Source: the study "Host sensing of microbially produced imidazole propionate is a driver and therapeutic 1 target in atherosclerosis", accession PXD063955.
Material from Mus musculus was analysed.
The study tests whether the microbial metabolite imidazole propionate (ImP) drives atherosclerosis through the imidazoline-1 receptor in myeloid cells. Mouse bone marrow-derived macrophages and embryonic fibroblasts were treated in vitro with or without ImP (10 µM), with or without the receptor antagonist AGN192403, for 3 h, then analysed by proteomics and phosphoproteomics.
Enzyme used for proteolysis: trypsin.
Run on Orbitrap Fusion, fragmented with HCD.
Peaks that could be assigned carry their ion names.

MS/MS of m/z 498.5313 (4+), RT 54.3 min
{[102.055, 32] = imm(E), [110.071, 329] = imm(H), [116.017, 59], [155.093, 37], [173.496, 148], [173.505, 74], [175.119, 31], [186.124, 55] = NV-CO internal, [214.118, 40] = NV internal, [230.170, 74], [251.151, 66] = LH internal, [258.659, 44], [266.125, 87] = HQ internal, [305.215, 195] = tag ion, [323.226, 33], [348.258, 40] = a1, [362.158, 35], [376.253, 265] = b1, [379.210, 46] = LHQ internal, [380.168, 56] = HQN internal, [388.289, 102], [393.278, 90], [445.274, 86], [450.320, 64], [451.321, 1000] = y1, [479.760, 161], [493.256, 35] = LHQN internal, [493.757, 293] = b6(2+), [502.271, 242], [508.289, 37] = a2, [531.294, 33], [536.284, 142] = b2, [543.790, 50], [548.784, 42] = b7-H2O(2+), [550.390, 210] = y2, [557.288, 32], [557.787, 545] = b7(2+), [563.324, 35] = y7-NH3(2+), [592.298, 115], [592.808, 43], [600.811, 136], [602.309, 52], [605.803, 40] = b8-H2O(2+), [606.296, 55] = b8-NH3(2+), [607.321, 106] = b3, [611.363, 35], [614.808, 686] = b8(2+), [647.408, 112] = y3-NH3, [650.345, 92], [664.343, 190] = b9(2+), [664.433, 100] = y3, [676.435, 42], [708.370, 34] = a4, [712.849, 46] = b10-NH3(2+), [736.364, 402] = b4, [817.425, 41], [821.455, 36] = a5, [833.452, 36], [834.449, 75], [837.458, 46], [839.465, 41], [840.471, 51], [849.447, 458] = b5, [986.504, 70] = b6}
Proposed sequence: [+304.2071]-AC[+57.0215]AELHQNVNVK[+304.2071]
Estimated confidence: 0.99
Modifications: a TMTpro tag on the N-terminus, carbamidomethylation on C2 and a TMTpro tag on K12
Theoretical neutral mass: 1990.0915 Da
Mass error: +2.3 ppm
Intensity explained: 73%
Cleavages seen: 11 of 11
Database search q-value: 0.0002
Protein's organism: Mus musculus
Order taken from the database: none